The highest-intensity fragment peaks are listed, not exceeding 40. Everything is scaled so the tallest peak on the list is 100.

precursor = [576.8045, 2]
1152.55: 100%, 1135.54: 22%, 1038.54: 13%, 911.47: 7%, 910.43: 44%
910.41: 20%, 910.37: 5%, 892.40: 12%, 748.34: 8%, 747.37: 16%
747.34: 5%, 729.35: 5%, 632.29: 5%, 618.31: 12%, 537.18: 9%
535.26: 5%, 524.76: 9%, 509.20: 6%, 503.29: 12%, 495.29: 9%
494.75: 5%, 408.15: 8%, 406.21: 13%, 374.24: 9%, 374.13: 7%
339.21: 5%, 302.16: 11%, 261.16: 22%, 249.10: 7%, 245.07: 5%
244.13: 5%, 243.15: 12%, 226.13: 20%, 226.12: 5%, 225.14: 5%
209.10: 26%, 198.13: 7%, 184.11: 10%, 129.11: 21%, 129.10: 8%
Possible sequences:
- QNIFDEMKK (0.99)
Modifications: none
Chemical formula: C50H81N13O16S
Calculated mass: 1151.5645 Da
Mass error: +26.0 ppm
Bond coverage: 4 of 8
Taxon: Mus musculus
Measured neutral mass: 1151.594 Da
Order taken from the database: Q1-N2, I3-F4, M7-K9
Fragment assignments:
1152.55: 100% n/a, 1135.54: 22% n/a, 1038.54: 13% n/a, 911.47: 7% y7 isotope, 910.43: 44% y7
910.41: 20% n/a, 910.37: 5% n/a, 892.40: 12% y7-H2O, 748.34: 8% b6 isotope, 747.37: 16% b6
747.34: 5% n/a, 729.35: 5% b6-H2O, 632.29: 5% y5-H2O, 618.31: 12% b5, 537.18: 9% n/a
535.26: 5% y4, 524.76: 9% n/a, 509.20: 6% n/a, 503.29: 12% b4, 495.29: 9% n/a
494.75: 5% n/a, 408.15: 8% n/a, 406.21: 13% y3, 374.24: 9% n/a, 374.13: 7% n/a
339.21: 5% b3-NH3, 302.16: 11% n/a, 261.16: 22% n/a, 249.10: 7% n/a, 245.07: 5% n/a
244.13: 5% n/a, 243.15: 12% b2, 226.13: 20% b2-NH3, 226.12: 5% n/a, 225.14: 5% b2-H2O
209.10: 26% n/a, 198.13: 7% n/a, 184.11: 10% n/a, 129.11: 21% y1-H2O, 129.10: 8% n/a

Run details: This one is from Mus musculus. The study asks how a p300 S89A knock-in point mutation, which shifts beta-catenin coactivator usage from p300 to CBP, changes the mouse intestine. Global label-free proteomics of intestinal tissue compared S89A knock-in mice with wild type mice. The sample was digested using trypsin. The mass spectrometer used for acquisition was TripleTOF 5600. Fragment tolerance: 0.5 m/z.